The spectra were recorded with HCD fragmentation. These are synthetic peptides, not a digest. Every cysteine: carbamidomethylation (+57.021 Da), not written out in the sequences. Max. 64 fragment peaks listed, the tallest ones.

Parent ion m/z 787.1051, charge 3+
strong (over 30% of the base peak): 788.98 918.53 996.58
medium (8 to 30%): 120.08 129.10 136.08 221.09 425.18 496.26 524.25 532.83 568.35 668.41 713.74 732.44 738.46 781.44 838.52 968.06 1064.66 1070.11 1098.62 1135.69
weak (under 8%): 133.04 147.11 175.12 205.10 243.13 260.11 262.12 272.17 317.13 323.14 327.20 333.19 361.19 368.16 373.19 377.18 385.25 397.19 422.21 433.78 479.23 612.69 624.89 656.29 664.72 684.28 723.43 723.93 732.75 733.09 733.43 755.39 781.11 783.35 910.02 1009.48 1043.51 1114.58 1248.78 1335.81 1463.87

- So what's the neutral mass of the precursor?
  2358.293 Da [(m/z − 1.00728) × 3].

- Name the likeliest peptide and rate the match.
  * YGFGVCVIQSIAPTKPQKLPR, probability 99%

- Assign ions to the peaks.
  120.08  Imm-F
133.04  Imm-C(cam)
136.08  Imm-Y
175.12  y1
205.10  int(GF)
221.09  b2
260.11  int(VC)
262.12  int(GFG)
272.17  y2
317.13  int(GVC)
327.20  int(PTK)
361.19  int(GFGV)
368.16  b3
373.19  int(CVI)
385.25  y3
397.19  a4
425.18  b4
433.78  y7 2+
496.26  a5
524.25  b5
532.83  y9 2+
568.35  y10 2+
624.89  y11 2+
656.29  a6
664.72  y18 3+
668.41  y12 2+
684.28  b6
713.74  y19 3+
723.43  y13-H2O 2+
723.93  y13-NH3 2+
732.44  y13 2+
732.75  y20 3+
733.09  y20 3+ iso1
738.46  y6
781.11  p-H2O 3+
781.44  p-H2O 3+ iso1
783.35  b7
788.98  y14 2+
838.52  y15 2+
910.02  y16-NH3 2+
918.53  y16 2+
968.06  y17 2+
996.58  y18 2+
1064.66  y9
1070.11  y19 2+
1098.62  y20 2+
1135.69  y10
1248.78  y11
1335.81  y12
1463.87  y13